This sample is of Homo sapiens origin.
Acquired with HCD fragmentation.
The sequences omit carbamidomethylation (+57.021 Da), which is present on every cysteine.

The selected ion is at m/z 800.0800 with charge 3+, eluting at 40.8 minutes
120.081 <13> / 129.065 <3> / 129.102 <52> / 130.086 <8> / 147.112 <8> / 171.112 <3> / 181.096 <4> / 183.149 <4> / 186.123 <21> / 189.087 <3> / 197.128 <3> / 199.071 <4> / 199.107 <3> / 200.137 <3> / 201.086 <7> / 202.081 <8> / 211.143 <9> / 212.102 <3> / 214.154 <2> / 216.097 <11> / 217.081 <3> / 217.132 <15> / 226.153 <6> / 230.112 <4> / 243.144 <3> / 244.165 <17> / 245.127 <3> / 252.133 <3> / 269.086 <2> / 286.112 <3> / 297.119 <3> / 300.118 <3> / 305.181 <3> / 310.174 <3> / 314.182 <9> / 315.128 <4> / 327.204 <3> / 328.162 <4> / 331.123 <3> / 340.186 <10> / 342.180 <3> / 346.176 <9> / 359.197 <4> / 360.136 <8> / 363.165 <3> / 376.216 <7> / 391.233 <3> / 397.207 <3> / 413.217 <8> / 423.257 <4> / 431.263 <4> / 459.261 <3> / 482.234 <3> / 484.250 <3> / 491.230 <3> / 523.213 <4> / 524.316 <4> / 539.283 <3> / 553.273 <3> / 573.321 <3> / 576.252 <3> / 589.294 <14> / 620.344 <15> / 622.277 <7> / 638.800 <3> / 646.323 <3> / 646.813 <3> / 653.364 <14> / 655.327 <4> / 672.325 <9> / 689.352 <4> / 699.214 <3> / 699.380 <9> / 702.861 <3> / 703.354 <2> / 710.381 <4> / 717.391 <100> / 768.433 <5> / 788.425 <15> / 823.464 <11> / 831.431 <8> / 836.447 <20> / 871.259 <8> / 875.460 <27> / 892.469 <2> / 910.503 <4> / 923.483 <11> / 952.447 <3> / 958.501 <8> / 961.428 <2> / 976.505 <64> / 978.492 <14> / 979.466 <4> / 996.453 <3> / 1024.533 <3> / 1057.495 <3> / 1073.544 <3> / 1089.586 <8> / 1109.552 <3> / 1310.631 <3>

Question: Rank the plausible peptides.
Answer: AGGKPLEGLSNGNNITSAPPFASAK
Confidence: 99%
Not ruled out: nothing close

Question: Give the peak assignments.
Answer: [(717.391, "y7"), (976.505, "y10"), (129.102, "y1-H2O"), (875.460, "y9"), (186.123, "int. GK"), (788.425, "y8"), (620.344, "y6"), (217.132, "int. PF-CO"), (589.294, "b13-H2O^2"), (653.364, "b7"), (120.081, "Imm-F"), (823.464, "b9"), (340.186, "int. PLE"), (699.380, "y7-H2O"), (211.143, "int. PL"), (314.182, "b4"), (147.112, "y1"), (1089.586, "y11"), (130.086, "y1-NH3"), (202.081, "int. SN"), (958.501, "y10-H2O"), (413.217, "int. APPF"), (376.216, "y4"), (226.153, "int. KP"), (655.327, "b14^2"), (183.149, "int. PL-CO"), (359.197, "y7^2"), (230.112, "int. ASA"), (710.381, "b8"), (910.503, "b10"), (524.316, "b6"), (245.127, "int. PF"), (397.207, "int. PLEG"), (286.112, "int. NGN"), (189.087, "int. TS"), (305.181, "y3"), (212.102, "int. ASA-H2O"), (171.112, "int. GL"), (243.144, "int. GGK"), (1024.533, "b11"), (129.065, "b2"), (200.137, "y2-H2O"), (342.180, "int. PPF"), (702.861, "b15-H2O^2"), (646.323, "b14-H2O^2"), (646.813, "b14-NH3^2"), (703.354, "b15-NH3^2")]

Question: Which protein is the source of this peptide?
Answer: Nuclear pore complex protein Nup50 (NUP50, Q9UKX7), residues 80 to 104.

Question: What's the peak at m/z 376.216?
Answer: Peak at m/z 376.216, assigned y4: the last 4 residues (ASAK), charge 1+.

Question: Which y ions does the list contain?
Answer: y1, y3, y4, y6, y7, y8, y9, y10 and y11.